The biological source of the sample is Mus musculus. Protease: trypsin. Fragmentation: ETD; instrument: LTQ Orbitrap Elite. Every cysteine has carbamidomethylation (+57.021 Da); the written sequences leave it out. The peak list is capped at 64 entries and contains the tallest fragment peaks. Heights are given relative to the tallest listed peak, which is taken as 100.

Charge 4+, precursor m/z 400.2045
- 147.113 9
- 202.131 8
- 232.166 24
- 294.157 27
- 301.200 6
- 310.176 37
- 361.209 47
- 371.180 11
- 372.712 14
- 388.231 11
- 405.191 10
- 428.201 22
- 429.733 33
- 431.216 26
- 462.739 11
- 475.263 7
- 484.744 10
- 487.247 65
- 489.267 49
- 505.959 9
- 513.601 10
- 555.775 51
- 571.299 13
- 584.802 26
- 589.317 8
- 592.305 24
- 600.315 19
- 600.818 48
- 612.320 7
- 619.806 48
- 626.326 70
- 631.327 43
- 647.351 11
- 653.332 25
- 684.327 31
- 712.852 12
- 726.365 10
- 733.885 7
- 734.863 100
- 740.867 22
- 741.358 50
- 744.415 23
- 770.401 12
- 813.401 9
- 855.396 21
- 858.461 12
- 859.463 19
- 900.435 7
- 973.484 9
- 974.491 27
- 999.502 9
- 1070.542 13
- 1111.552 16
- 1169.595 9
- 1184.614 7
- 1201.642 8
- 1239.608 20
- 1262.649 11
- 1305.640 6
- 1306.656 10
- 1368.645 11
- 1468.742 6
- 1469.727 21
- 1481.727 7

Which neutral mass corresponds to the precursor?
From (m/z − 1.00728) × 4 we get 1596.789 Da.

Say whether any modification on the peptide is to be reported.
No modification to report.

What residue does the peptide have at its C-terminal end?
K (lysine).

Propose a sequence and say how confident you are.
1. TLEQHDNIVTHYK (firm, 99%)

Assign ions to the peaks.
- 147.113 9 y1
- 202.131 8 ?
- 232.166 24 c2
- 294.157 27 z2
- 301.200 6 ?
- 310.176 37 y2
- 361.209 47 c3
- 371.180 11 c6++
- 372.712 14 z6++
- 388.231 11 ?
- 405.191 10 ?
- 428.201 22 c7++
- 429.733 33 z7++
- 431.216 26 z3
- 462.739 11 ?
- 475.263 7 ?
- 484.744 10 c8++
- 487.247 65 z8++
- 489.267 49 c4
- 505.959 9 ?
- 513.601 10 ?
- 555.775 51 z9++
- 571.299 13 ?
- 584.802 26 c10++
- 589.317 8 ?
- 592.305 24 ?
- 600.315 19 ?
- 600.818 48 ?
- 612.320 7 ?
- 619.806 48 z10++
- 626.326 70 c5
- 631.327 43 z5
- 647.351 11 y5
- 653.332 25 c11++
- 684.327 31 z11++
- 712.852 12 ?
- 726.365 10 ?
- 733.885 7 ?
- 734.863 100 c12++
- 740.867 22 z12++
- 741.358 50 c6
- 744.415 23 z6
- 770.401 12 ?
- 813.401 9 ?
- 855.396 21 c7
- 858.461 12 z7
- 859.463 19 z7+H
- 900.435 7 ?
- 973.484 9 z8
- 974.491 27 z8+H
- 999.502 9 ?
- 1070.542 13 ?
- 1111.552 16 z9+H
- 1169.595 9 ?
- 1184.614 7 ?
- 1201.642 8 ?
- 1239.608 20 z10+H
- 1262.649 11 ?
- 1305.640 6 ?
- 1306.656 10 ?
- 1368.645 11 ?
- 1468.742 6 ?
- 1469.727 21 ?
- 1481.727 7 ?